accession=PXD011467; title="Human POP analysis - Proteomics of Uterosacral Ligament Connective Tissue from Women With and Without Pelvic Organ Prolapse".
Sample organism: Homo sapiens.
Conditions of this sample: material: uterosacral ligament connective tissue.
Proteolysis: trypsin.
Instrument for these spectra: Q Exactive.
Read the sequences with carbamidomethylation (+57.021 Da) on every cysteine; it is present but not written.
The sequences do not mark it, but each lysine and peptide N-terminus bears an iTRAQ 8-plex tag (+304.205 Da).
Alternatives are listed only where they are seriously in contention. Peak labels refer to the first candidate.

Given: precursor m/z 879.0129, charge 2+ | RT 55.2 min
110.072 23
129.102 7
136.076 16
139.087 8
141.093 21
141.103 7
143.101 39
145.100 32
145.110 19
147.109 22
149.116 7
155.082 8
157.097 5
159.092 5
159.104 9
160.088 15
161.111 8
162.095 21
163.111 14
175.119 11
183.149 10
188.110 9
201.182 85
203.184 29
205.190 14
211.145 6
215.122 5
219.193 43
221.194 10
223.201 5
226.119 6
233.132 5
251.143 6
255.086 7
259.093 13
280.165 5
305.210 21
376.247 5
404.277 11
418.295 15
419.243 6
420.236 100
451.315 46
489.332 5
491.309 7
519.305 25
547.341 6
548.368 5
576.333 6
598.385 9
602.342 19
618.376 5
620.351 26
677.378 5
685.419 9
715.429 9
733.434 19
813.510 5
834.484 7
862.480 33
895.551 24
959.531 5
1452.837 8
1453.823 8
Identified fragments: 451.315: y1, 598.385: y2, 685.419: y3, 895.551: y5, 420.236: b1, 519.305: b2, 620.351: b3, 733.434: b4, 862.480: b5, 959.531: b6, 602.342: b3-H2O, 715.429: b4-H2O, 491.309: a2, 834.484: a5, 305.210: whole tag
Assignment: DVTLEPLSFK (prob. 99%)
Formula: C67[13C]14H133N17[15N]2O23
Precursor mass error: -6.8 ppm
Protein's organism: Homo sapiens
Cleavage: one end was not made by the enzyme
Residues whose order the peaks leave open: none